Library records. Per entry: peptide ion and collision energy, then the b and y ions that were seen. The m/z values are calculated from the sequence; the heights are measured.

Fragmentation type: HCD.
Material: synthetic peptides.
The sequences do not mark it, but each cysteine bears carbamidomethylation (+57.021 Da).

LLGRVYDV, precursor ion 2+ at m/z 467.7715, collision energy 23
pic 118.086 / 8 y1+, pic 227.175 / 20 b2+, pic 233.113 / 13 y2+, pic 270.187 / 1 b5++,
pic 284.197 / 1 b3+, pic 351.719 / 1 b6++, pic 396.177 / 2 y3+, pic 409.232 / 11 b7++,
pic 411.229 / 4 y7++, pic 440.298 / 2 b4+, pic 495.245 / 1 y4+, pic 539.366 / 4 b5+,
pic 651.346 / 1 y5+, pic 702.430 / 16 b6+, pic 708.367 / 100 y6+, pic 817.457 / 21 b7+,
pic 821.452 / 29 y7+

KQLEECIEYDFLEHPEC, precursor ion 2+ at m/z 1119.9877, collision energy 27
pic 179.048 / 26 y1+, pic 405.144 / 100 y3+, pic 542.203 / 31 y4+, pic 628.330 / 14 b5+,
pic 788.361 / 11 b6+, pic 901.445 / 16 b7+, pic 917.919 / 21 b14++, pic 931.398 / 18 y7+,
pic 1030.487 / 21 b8+, pic 1030.967 / 24 b16++, pic 1055.940 / 17 y16++, pic 1209.488 / 13 y9+,
pic 1338.531 / 11 y10+, pic 1697.773 / 17 b13+, pic 1740.688 / 13 y13+, pic 1834.832 / 27 b14+

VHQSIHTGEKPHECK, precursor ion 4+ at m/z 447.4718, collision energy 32
pic 147.113 / 40 y1+, pic 237.135 / 100 b2+, pic 287.126 / 8 y4++, pic 307.143 / 71 y2+,
pic 335.652 / 47 y5++, pic 351.688 / 9 b6++, pic 362.506 / 6 y9+++, pic 365.193 / 14 b3+,
pic 399.700 / 11 y6++, pic 408.193 / 16 y10+++, pic 436.186 / 23 y3+, pic 452.225 / 20 b4+,
pic 474.898 / 11 y12+++, pic 492.732 / 28 y8++, pic 494.248 / 9 b13+++, pic 543.256 / 57 y9++,
pic 563.271 / 18 y14+++, pic 565.309 / 8 b5+, pic 573.245 / 44 y4+, pic 611.785 / 17 y10++,
pic 670.298 / 100 y5+, pic 711.843 / 11 y12++, pic 798.393 / 11 y6+

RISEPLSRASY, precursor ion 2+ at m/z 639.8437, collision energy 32
pic 182.081 / 28 y1+, pic 269.113 / 33 y2+, pic 270.192 / 6 b2+, pic 292.164 / 4 b5++,
pic 340.150 / 7 y3+, pic 348.706 / 2 b6++, pic 357.224 / 9 b3+, pic 392.222 / 7 b7++,
pic 397.214 / 4 y7++, pic 470.272 / 71 b8++, pic 486.267 / 100 b4+, pic 496.251 / 5 y4+,
pic 505.791 / 15 b9++, pic 549.307 / 42 b10++, pic 583.320 / 8 b5+, pic 696.404 / 40 b6+,
pic 783.436 / 15 b7+, pic 793.420 / 80 y7+, pic 1009.495 / 31 y9+, pic 1122.579 / 29 y10+

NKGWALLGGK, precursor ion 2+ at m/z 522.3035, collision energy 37
pic 147.113 / 17 y1+, pic 204.134 / 24 y2+, pic 243.145 / 19 b2+, pic 261.156 / 70 y3+,
pic 300.167 / 9 b3+, pic 374.240 / 56 y4+, pic 465.282 / 15 y9++, pic 486.246 / 4 b4+,
pic 487.324 / 27 y5+, pic 557.283 / 3 b5+, pic 558.361 / 37 y6+, pic 670.367 / 5 b6+,
pic 744.440 / 32 y7+, pic 783.451 / 4 b7+, pic 801.462 / 100 y8+, pic 929.557 / 1 y9+